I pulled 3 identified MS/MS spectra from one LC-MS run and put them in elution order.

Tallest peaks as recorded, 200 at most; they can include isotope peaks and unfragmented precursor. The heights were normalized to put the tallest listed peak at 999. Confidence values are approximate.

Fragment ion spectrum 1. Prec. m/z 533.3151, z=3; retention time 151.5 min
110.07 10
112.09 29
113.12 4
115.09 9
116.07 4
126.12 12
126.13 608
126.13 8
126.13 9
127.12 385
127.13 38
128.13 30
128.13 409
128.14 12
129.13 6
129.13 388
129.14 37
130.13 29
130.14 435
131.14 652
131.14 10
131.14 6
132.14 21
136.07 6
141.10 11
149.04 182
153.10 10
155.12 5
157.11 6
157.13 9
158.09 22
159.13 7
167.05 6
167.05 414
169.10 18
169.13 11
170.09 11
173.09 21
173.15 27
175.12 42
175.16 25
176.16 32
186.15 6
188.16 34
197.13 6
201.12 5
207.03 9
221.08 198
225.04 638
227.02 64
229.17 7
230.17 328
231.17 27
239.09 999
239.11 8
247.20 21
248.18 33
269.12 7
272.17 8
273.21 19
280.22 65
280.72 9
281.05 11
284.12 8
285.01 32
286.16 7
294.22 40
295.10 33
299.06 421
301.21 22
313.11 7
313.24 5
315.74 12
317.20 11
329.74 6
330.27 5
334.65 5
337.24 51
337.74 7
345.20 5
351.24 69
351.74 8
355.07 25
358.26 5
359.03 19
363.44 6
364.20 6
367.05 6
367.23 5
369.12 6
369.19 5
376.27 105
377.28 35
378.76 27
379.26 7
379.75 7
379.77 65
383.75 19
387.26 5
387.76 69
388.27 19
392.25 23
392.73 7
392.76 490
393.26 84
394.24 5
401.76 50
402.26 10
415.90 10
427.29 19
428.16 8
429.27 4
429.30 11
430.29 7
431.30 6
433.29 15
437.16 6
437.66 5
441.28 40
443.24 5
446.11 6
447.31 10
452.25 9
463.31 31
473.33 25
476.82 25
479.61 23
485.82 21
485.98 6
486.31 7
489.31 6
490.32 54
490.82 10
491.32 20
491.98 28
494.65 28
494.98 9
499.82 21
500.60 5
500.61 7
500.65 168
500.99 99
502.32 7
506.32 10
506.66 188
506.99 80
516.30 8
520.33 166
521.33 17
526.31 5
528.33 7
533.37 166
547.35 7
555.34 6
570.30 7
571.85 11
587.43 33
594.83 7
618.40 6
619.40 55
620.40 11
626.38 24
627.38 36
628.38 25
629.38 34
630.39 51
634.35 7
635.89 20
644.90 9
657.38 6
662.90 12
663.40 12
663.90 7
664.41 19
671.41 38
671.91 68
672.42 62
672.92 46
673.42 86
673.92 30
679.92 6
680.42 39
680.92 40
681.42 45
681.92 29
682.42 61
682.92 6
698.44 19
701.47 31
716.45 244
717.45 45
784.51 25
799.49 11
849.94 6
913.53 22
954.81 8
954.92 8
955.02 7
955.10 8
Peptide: [+229.1629]-K[+229.1629]NT[+79.9663]PVGSK[+229.1629] [99%]
Modified residues: a TMT 6/10/11-plex tag on the N-terminus, a TMT 6/10/11-plex tag on K1, phosphorylation on T3 and a TMT 6/10/11-plex tag on K8; Neutral mass: 1596.923 Da
Matched peaks: 126.12 [tag reporter], 126.13 [tag reporter], 126.13 [tag reporter], 126.13 [tag reporter], 127.12 [tag reporter], 127.13 [tag reporter], 128.13 [tag reporter], 128.13 [tag reporter], 128.14 [tag reporter], 129.13 [tag reporter], 129.13 [tag reporter], 129.14 [tag reporter], 130.13 [tag reporter], 130.14 [tag reporter], 131.14 [tag reporter], 131.14 [tag reporter], 131.14 [tag reporter], 132.14 [tag reporter iso1], 230.17 [intact tag], 231.17 [intact tag iso1], 294.22 [b1++], 351.24 [b2++], 351.74 [b2++ iso1], 358.26 [y1-H2O], 376.27 [y1], 377.28 [y1 iso1], 392.76 [b3-H3PO4++], 393.26 [b3-H3PO4++ iso1], 441.28 [b4-H3PO4++], 463.31 [y2], 500.65 [p-H3PO4+++], 500.99 [p-H3PO4+++ iso1], 502.32 [y3-H2O], 520.33 [y3], 521.33 [y3 iso1], 587.43 [b1], 619.40 [y4], 620.40 [y4 iso1], 698.44 [y5-H2O], 701.47 [b2], 716.45 [y5], 717.45 [y5 iso1], 784.51 [b3-H3PO4], 799.49 [y6-H3PO4], 913.53 [y7-H3PO4]

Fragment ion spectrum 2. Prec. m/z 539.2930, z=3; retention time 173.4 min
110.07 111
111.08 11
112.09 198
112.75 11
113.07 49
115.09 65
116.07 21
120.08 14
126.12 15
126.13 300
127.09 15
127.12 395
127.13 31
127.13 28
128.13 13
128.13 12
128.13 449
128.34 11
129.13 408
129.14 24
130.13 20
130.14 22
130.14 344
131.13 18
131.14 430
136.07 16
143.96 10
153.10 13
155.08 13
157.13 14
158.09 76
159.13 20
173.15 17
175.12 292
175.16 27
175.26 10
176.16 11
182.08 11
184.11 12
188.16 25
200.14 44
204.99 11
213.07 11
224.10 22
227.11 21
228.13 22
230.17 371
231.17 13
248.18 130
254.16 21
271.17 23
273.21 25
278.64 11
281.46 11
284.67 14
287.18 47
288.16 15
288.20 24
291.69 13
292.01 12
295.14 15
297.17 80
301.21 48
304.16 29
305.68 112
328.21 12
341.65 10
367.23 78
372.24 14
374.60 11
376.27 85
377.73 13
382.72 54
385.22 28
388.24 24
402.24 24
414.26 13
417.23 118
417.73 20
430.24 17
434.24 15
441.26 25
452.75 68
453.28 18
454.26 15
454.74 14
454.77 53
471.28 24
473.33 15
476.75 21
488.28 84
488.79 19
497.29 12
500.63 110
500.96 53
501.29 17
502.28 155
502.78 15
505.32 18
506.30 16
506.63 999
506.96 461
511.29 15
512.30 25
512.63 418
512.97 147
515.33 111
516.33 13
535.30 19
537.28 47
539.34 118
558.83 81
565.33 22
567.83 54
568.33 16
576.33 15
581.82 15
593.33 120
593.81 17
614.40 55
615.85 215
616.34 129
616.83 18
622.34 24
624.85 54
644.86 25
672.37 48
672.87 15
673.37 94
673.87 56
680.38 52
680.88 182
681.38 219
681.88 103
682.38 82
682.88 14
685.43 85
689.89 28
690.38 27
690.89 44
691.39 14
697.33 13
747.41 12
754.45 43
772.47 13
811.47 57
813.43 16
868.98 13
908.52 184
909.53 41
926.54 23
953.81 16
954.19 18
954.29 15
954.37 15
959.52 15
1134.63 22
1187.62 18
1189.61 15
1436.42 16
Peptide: [+229.1629]-HSRPGS[+79.9663]AVINLR [99%]
Modified residues: a TMT 6/10/11-plex tag on the N-terminus and phosphorylation on S6; Neutral mass: 1614.857 Da
Matched peaks: 110.07 [imm H], 112.09 [imm R-NH3], 126.12 [tag reporter], 126.13 [tag reporter], 127.09 [int PG-CO], 127.12 [tag reporter], 127.13 [tag reporter], 127.13 [tag reporter], 128.13 [tag reporter], 128.13 [tag reporter], 128.13 [tag reporter], 129.13 [tag reporter], 129.14 [tag reporter], 130.13 [tag reporter], 130.14 [tag reporter], 130.14 [tag reporter], 131.13 [tag reporter], 131.14 [tag reporter], 155.08 [int PG], 158.09 [y1-NH3], 175.12 [y1], 200.14 [int IN-CO], 228.13 [int IN], 230.17 [intact tag], 231.17 [intact tag iso1], 254.16 [int RP], 271.17 [y2-NH3], 288.20 [y2], 297.17 [b3-NH3++], 305.68 [b3++], 367.23 [b1], 377.73 [y7-H3PO4++], 382.72 [b5++], 385.22 [y3-NH3], 402.24 [y3], 417.23 [b6-H3PO4++], 417.73 [b6-H3PO4++ iso1], 452.75 [b7-H3PO4++], 454.26 [b2], 454.77 [y9-H3PO4++], 502.28 [b8-H3PO4++], 502.78 [b8-H3PO4++ iso1], 506.63 [p-H3PO4+++], 506.96 [p-H3PO4+++ iso1], 515.33 [y4], 516.33 [y4 iso1], 558.83 [b9-H3PO4++], 576.33 [y11-H3PO4++], 593.33 [b3-NH3], 614.40 [y5], 615.85 [b10-H3PO4++], 685.43 [y6], 747.41 [b5-NH3], 754.45 [y7-H3PO4], 811.47 [y8-H3PO4], 908.52 [y9-H3PO4], 909.53 [y9-H3PO4 iso1]

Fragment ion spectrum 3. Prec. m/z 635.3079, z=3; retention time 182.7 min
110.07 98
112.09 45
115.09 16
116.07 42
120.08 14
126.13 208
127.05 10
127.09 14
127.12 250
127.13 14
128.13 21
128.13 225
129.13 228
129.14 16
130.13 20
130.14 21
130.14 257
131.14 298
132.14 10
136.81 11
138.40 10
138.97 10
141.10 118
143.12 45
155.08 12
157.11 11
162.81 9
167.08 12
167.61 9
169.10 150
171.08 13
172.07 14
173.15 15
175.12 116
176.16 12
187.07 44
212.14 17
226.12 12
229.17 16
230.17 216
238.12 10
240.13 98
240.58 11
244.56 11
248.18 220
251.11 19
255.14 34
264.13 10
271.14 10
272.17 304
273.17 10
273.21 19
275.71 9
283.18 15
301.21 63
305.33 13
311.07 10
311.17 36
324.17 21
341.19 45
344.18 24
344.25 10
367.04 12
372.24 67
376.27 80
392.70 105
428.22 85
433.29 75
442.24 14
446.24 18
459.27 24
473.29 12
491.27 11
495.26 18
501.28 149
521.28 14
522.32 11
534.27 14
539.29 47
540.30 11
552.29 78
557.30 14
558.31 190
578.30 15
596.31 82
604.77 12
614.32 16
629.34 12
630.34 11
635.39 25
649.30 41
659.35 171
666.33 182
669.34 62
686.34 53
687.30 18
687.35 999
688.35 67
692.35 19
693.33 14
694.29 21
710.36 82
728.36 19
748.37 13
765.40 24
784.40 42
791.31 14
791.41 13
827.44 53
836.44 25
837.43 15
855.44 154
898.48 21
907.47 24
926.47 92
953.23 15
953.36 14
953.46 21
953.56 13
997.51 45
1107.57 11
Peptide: [+229.1629]-AAEGEPAAAVNGPTS[+79.9663]PR [98%]
Modified residues: a TMT 6/10/11-plex tag on the N-terminus and phosphorylation on S15; Neutral mass: 1902.902 Da
Matched peaks: 112.09 [imm R-NH3], 126.13 [tag reporter], 127.09 [int GP-CO], 127.12 [tag reporter], 127.13 [tag reporter], 128.13 [tag reporter], 128.13 [tag reporter], 129.13 [tag reporter], 129.14 [tag reporter], 130.13 [tag reporter], 130.14 [tag reporter], 130.14 [tag reporter], 131.14 [tag reporter], 132.14 [tag reporter iso1], 141.10 [int PA-CO], 155.08 [int GP], 157.11 [y1-H2O], 169.10 [int PA], 172.07 [int NG], 175.12 [y1], 187.07 [int EG], 230.17 [intact tag], 240.13 [int PAA], 255.14 [y2-NH3], 271.14 [int VNG], 272.17 [y2], 273.17 [y2 iso1], 273.21 [a1], 301.21 [b1], 311.17 [int PAAA], 341.19 [y3-H3PO4], 344.25 [a2], 372.24 [b2], 442.24 [y4-H3PO4], 473.29 [a3], 501.28 [b3], 539.29 [y5-H3PO4], 540.30 [y5-H3PO4 iso1], 558.31 [b4], 596.31 [y6-H3PO4], 659.35 [a5], 669.34 [b5-H2O], 687.35 [b5], 688.35 [b5 iso1], 694.29 [y6], 710.36 [y7-H3PO4], 784.40 [b6], 791.31 [y7-NH3], 827.44 [a7], 855.44 [b7], 898.48 [a8], 926.47 [b8], 997.51 [b9]

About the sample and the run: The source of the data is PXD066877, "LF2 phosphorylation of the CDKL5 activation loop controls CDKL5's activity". This sample is of Chlamydomonas reinhardtii origin. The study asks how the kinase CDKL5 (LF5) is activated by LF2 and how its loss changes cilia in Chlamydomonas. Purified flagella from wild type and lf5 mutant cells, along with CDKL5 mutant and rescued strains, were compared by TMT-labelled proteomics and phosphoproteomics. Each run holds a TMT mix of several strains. The sample: method: TMT 6-plex, Q Exactive Plus. The proteins were cleaved with trypsin. The fragments were produced by HCD.